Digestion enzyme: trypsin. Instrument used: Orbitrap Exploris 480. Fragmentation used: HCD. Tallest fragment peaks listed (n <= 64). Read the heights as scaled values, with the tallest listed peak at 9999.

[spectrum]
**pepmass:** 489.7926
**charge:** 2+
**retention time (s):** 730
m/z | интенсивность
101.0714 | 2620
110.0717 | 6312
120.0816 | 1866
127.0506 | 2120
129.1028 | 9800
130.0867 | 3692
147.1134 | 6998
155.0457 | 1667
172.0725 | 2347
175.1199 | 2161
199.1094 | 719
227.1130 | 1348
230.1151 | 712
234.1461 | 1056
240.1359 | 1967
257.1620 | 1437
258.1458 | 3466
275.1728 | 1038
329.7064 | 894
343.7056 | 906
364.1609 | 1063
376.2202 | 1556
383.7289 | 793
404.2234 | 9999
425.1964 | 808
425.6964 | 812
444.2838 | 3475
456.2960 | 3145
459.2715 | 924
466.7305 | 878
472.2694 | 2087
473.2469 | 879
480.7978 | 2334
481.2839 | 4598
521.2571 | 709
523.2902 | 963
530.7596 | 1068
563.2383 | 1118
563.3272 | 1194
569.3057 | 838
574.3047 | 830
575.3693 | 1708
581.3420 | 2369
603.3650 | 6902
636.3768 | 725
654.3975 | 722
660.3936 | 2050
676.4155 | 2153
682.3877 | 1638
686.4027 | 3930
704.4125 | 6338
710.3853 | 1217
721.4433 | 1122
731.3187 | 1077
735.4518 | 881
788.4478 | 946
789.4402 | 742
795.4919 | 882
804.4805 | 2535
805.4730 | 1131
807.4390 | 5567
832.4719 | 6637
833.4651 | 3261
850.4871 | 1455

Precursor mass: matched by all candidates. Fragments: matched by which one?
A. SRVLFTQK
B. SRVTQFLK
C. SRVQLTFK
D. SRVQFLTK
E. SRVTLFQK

A - SRVLFTQK. Matched b and y ions: 9 for A, 4 for B, 4 for C, 4 for D and 6 for E.

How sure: confident, 99%
Peak identities:
- y1, 147.1134
- y2, 275.1728
- y3, 376.2202
- y4, 523.2902
- y5, 636.3768
- b4, 456.2960
- b5, 603.3650
- b6, 704.4125
- b7, 832.4719
- y1-18, 129.1028
- y1-17, 130.0867
- y2-18, 257.1620
- y2-17, 258.1458
- b2-17, 227.1130
- b6-18, 686.4027
- b6-18(2+), 343.7056
- a5, 575.3693
- a6, 676.4155
- a7, 804.4805
- parent-17(2+), 481.2839
- immonium Q, 101.0714
- immonium F, 120.0816